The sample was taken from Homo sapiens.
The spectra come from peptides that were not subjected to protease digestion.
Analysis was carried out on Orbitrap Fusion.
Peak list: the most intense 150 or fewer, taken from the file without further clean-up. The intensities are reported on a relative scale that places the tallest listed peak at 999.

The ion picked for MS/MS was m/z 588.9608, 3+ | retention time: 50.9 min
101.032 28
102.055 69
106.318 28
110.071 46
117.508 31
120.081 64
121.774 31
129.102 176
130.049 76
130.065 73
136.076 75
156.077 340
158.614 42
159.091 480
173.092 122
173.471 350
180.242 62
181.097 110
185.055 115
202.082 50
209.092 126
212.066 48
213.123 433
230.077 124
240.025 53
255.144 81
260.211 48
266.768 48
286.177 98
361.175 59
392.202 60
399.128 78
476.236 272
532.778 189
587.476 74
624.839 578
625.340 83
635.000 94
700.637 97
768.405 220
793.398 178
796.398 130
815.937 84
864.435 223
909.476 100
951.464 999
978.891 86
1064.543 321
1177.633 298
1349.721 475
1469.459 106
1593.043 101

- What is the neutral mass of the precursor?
  Applying (m/z − 1.00728) × 3 yields 1763.861 Da.

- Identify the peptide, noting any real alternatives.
    DNWTALISASKEGHVH (99%)

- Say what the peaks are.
  y1 at 156.077 | y2 at 255.144 | y3 at 392.202 | y7 at 793.398 | y8 at 864.435 | y9 at 951.464 | y9 2+ at 476.236 | y10 at 1064.543 | y10 2+ at 532.778 | y11 at 1177.633 | y12 2+ at 624.839 | y13 at 1349.721 | y14 2+ at 768.405 | b2 at 230.077 | b2-H2O at 212.066 | b3-NH3 at 399.128 | b7-H2O at 796.398 | a2 at 202.082 | int(TA) at 173.092 | int(TAL) at 286.177 | imm E at 102.055 | imm H at 110.071 | imm W at 159.091 | y12 2+ isotope at 625.340

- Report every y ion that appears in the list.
  y1, y2, y3, y7, y8, y9, y10, y11, y12, y13 and y14.